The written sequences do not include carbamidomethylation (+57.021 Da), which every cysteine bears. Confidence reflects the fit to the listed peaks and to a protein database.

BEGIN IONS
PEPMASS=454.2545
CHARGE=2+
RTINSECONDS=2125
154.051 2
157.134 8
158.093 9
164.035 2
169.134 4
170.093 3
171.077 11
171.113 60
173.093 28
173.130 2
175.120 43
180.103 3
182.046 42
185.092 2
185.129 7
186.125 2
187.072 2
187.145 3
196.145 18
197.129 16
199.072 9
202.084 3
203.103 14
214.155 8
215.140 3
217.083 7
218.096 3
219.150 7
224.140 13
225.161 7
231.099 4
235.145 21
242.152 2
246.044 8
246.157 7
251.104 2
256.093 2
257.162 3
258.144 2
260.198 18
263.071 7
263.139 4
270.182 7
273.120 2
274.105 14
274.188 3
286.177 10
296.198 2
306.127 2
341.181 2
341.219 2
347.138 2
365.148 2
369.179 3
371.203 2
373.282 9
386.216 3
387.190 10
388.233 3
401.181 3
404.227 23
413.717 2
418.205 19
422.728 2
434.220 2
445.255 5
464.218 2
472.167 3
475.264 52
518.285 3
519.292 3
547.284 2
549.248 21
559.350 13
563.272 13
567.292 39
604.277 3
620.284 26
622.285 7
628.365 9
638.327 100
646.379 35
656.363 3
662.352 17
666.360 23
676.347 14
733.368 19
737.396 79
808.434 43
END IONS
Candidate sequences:
- VAVYSNVR (confidence 99%)
Formula: C40H66N12O12 | Theoretical neutral mass: 906.4923 Da | Precursor mass error: +2.3 ppm | Backbone bonds with an ion: 7 of 7 | Order taken from the database: none
Matched peaks:
ion	m/z
y(5)	638.327
y(6)	737.396
b(2)	171.113
y(4)	475.264
y(1)	175.120
y(7)	808.434
y(1)-17	158.093
b(3)	270.182
y(3)	388.233
y(2)-17	257.162
y(2)	274.188
int. VYSN	464.218
int. YSN	365.148
int. YSN-18	347.138
y(3)-17	371.203
Probably co-isolated: TALAMGADR (2+), giving b(2) 173.093, b(3) 286.177, y(4) 418.205, y(5) 549.248, y(6) 620.284, y(7) 733.368

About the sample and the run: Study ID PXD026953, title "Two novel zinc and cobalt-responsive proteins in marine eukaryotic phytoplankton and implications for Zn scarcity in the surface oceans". Log-phase biomass pooled from duplicate cultures; SDS/HEPES lysis, DTT/iodoacetamide, magnetic bead (SP3-like) cleanup, overnight trypsin digestion; reverse-phase LC-MS/MS on a Q Exactive, technical triplicate injections, spectral counting. Sample conditions: organism: Thalassiosira pseudonana; strain: CCMP1335; material: whole cells; treatment: cobalt added (no zinc); time: log phase; medium: EDTA-buffered trace metal seawater medium. Digestion of the proteins employed trypsin. Recorded on Q Exactive.